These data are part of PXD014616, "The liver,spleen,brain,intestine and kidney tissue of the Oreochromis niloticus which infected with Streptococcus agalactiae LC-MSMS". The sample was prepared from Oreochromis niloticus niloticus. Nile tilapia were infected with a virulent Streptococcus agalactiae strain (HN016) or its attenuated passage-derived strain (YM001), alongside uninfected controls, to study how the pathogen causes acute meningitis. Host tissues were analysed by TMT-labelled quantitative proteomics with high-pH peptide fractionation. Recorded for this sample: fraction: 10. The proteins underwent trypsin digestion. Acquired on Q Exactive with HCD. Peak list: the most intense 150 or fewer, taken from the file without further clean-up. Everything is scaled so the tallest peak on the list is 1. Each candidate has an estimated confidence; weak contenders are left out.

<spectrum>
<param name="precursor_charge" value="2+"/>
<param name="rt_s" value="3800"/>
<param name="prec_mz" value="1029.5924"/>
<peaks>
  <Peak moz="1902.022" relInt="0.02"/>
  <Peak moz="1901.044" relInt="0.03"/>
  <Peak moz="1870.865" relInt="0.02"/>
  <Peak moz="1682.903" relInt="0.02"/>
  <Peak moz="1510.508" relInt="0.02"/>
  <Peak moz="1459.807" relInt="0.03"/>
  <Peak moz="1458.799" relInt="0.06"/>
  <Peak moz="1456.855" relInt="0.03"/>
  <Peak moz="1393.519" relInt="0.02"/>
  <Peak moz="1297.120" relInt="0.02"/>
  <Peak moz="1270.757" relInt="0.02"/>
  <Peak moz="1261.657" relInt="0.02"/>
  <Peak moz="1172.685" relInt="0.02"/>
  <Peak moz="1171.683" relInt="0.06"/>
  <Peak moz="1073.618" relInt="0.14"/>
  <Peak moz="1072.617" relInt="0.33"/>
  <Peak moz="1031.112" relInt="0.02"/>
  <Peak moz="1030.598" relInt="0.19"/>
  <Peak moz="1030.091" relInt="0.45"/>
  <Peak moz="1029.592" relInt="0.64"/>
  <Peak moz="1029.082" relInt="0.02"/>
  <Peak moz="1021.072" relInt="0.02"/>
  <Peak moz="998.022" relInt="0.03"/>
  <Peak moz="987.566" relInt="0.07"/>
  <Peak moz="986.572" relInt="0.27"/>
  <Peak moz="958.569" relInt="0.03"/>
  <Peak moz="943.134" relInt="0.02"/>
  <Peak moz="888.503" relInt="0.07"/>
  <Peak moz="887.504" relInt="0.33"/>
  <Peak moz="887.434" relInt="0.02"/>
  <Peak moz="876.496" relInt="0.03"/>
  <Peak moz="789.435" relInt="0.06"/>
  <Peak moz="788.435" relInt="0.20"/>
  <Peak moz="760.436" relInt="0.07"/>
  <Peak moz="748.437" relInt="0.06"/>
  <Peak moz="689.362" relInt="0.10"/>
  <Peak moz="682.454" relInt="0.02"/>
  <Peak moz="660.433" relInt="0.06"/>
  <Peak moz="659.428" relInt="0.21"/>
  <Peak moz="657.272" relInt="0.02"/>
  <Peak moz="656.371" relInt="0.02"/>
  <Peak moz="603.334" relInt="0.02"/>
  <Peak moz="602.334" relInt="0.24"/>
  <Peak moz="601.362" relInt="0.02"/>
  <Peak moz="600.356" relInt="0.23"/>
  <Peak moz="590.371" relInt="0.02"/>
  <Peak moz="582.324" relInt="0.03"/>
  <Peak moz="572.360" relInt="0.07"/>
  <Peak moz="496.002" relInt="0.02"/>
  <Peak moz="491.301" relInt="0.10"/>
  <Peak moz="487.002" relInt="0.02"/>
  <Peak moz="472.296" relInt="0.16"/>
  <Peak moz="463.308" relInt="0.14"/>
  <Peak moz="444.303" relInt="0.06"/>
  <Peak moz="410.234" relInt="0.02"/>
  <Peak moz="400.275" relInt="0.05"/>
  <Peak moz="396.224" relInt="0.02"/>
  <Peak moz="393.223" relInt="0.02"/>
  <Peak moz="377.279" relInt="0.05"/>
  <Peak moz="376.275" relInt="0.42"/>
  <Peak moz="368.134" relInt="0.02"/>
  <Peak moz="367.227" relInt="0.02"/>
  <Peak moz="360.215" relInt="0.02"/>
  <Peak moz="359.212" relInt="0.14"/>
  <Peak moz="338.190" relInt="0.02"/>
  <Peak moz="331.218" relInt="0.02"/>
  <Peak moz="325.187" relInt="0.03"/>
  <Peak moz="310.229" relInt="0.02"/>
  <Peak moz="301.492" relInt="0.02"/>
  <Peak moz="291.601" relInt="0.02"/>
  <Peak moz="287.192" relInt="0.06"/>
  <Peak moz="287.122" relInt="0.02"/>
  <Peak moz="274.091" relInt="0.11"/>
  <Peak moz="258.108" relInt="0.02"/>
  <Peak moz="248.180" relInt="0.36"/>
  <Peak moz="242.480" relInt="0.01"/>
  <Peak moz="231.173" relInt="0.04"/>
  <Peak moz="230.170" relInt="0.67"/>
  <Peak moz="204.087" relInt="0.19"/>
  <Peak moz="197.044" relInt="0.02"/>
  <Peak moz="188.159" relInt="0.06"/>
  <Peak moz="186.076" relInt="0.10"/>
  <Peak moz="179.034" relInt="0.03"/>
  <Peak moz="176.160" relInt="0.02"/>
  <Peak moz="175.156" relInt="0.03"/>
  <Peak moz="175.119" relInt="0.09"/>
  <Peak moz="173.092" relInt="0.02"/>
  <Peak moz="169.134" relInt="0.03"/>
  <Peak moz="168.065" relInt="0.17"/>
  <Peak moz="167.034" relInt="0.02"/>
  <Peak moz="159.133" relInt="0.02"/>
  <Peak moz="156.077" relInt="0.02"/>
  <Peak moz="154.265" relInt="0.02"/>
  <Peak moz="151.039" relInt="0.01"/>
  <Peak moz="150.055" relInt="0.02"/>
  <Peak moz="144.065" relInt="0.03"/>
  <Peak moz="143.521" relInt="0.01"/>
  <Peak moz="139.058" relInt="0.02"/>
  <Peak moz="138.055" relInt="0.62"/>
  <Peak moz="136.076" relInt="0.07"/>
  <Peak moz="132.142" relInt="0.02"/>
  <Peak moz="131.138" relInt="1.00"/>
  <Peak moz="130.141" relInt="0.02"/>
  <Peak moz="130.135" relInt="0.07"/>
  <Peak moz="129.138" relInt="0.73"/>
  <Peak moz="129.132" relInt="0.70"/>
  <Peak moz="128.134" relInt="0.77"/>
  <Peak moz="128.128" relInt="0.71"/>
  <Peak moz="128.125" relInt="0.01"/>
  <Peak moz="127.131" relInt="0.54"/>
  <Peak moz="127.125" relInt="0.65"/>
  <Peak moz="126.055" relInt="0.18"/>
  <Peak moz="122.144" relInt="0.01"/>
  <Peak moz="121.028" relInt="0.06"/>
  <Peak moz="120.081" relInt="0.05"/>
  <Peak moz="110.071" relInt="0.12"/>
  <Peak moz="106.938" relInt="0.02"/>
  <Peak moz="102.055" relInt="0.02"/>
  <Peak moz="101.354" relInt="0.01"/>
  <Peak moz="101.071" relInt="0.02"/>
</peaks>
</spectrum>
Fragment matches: {"131.138": "reporter", "128.134": "reporter", "129.138": "reporter", "128.128": "reporter", "129.132": "reporter", "230.170": "intact tag", "127.125": "reporter", "1029.592": "precursor^2", "127.131": "reporter", "1030.091": "precursor^2 13C", "376.275": "y1", "1072.617": "y8", "887.504": "b7", "986.572": "b8", "602.334": "b4", "788.435": "b6", "1030.598": "precursor^2 13C2", "1073.618": "y8 13C", "689.362": "b5", "491.301": "y2", "130.135": "reporter", "572.360": "y3-H2O", "760.436": "a6", "888.503": "b7 13C", "748.437": "y5", "1171.683": "y9", "789.435": "b6 13C", "287.192": "b1", "377.279": "y1 13C", "400.275": "b2", "231.173": "intact tag 13C", "325.187": "int(PVQ)", "876.496": "y6", "1456.855": "y12", "582.324": "int(PVQSAV)", "958.569": "a8", "101.071": "imm Q", "132.142": "reporter 13C", "603.334": "b4 13C", "1270.757": "y10", "590.371": "y3", "1682.903": "b15", "1172.685": "y9 13C", "130.141": "reporter", "1021.072": "precursor-NH3^2", "128.125": "reporter"}
Rank 1: [+229.1629]-GLSDSVVVPVQSAVDK[+229.1629]
Match confidence: 99%
Mods: a TMT 6/10/11-plex tag on the N-terminus and a TMT 6/10/11-plex tag on K16
Theoretical neutral mass: 2057.1774 Da
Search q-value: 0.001
Protein match: Thymopoietin b (tmpob, A0A669CIM1)
Protein's organism: Oreochromis niloticus
Order not shown by the fragments: S3-D4, P9-V10, S12-A13